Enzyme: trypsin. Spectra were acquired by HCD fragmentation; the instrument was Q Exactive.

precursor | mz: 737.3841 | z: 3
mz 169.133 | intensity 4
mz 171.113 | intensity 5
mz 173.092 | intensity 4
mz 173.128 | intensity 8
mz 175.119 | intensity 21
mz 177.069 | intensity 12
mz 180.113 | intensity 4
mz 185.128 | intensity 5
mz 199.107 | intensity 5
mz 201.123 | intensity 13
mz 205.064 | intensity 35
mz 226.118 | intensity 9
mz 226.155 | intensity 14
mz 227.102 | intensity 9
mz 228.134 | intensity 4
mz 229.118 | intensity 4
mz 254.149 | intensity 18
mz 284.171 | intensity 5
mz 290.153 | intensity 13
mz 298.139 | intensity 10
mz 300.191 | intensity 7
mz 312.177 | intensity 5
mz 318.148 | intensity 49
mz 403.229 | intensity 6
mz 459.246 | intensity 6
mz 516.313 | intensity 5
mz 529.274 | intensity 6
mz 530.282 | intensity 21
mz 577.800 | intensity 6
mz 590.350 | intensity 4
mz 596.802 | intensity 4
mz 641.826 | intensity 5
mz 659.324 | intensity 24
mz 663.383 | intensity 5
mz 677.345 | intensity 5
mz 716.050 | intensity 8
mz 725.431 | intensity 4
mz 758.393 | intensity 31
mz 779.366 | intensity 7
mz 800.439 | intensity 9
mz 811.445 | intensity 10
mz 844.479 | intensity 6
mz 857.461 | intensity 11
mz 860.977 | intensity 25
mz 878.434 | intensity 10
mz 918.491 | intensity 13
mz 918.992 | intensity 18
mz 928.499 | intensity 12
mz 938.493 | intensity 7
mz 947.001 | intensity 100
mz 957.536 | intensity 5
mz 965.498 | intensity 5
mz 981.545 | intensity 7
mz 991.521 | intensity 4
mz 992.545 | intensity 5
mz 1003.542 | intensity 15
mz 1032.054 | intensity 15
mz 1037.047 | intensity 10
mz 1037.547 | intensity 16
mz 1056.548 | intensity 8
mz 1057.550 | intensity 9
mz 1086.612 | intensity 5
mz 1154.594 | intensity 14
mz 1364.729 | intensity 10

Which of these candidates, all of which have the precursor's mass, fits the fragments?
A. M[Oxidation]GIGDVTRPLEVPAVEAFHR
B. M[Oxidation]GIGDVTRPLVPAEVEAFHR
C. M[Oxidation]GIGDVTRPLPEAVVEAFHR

Result: C, M[Oxidation]GIGDVTRPLPEAVVEAFHR. b and y ions with a match: 18 for A, 18 for B and 24 for C.

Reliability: 99%
Assigned peaks: 175.119 [y_1] | 312.177 [y_2] | 459.246 [y_3] | 530.282 [y_4] | 659.324 [y_5] | 758.393 [y_6] | 857.461 [y_7] | 928.499 [y_8] | 1057.550 [y_9] | 529.274 [y_9 2+] | 1154.594 [y_10] | 577.800 [y_10 2+] | 1364.729 [y_12] | 811.445 [y_14 2+] | 860.977 [y_15 2+] | 918.491 [y_16 2+] | 947.001 [y_17 2+] | 1003.542 [y_18 2+] | 1032.054 [y_19 2+] | 205.064 [b_2] | 318.148 [b_3] | 1056.548 [b_10] | 641.826 [b_12 2+] | 677.345 [b_13 2+] | 938.493 [y_17-NH3 2+] | 254.149 [b_3-CH4SO] | 992.545 [b_10-CH4SO] | 177.069 [a_2] | 290.153 [a_3] | 716.050 [p-CH4SO 3+] | 171.113 [GI internal] | 173.128 [VT-CO internal] | 199.107 [PE-CO internal] | 201.123 [VT internal] | 227.102 [PE internal] | 228.134 [GIG internal] | 229.118 [VE internal] | 298.139 [PEA internal] | 918.992 [y_16 2+ M+1]